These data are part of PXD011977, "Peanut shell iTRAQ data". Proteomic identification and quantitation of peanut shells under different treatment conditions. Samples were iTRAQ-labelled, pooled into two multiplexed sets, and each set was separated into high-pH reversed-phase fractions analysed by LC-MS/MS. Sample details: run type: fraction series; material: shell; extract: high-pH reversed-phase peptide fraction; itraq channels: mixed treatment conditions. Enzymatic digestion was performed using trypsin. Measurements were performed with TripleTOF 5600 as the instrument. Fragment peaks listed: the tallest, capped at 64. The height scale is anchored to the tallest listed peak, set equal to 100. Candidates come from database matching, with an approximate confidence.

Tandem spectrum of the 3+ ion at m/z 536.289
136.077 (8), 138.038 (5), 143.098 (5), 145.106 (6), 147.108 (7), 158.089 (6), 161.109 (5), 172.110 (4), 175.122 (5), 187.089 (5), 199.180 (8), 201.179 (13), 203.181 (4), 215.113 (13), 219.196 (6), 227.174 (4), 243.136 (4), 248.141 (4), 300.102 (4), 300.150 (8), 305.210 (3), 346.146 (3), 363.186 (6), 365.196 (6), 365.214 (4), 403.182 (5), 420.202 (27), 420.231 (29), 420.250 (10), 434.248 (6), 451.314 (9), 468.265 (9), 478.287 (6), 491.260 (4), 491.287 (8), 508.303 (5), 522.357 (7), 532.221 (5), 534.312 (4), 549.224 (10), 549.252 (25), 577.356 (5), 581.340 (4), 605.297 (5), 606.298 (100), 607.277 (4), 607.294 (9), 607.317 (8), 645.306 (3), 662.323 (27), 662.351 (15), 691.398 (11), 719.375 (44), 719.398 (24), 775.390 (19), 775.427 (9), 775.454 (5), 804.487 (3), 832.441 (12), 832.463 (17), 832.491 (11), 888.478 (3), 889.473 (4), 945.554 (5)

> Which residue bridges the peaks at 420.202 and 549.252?
The difference is 129.050, which corresponds to glutamate (E), residue mass 129.043.

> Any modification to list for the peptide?
Yes. What should be reported: an iTRAQ 8-plex tag on the N-terminus.

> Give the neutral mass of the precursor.
1605.845 Da, which is the difference m/z − 1.00728 multiplied by 3.

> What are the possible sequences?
{"(+304.21)-DADLIILEGMGR": 0.99}

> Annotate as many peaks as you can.
158.089 y1-NH3
175.122 y1
199.180 int(LI-CO)
215.113 y2-NH3
227.174 int(LI)
243.136 int(LE)
300.150 int(ADL)
305.210 intact tag
346.146 y3-NH3
363.186 y3
403.182 y4-NH3
420.202 y4
420.231 b1
491.287 b2
532.221 y5-NH3
549.252 y5
606.298 b3
607.294 b3 isotope
645.306 y6-NH3
662.323 y6
691.398 a4
719.398 b4
775.427 y7
804.487 a5
832.463 b5
888.478 y8
945.554 b6

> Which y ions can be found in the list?
y1, y3, y4, y5, y6, y7 and y8.

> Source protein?
Pantothenate kinase 2 (Ahy_B10g105304, A0A444X7N7), residues 886 to 897 (shared; other genes: 3).

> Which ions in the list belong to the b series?
b1, b2, b3, b4, b5 and b6.

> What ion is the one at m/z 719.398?
For m/z 719.398, the assignment is b4: the first 4 residues (DADL), charge 1+.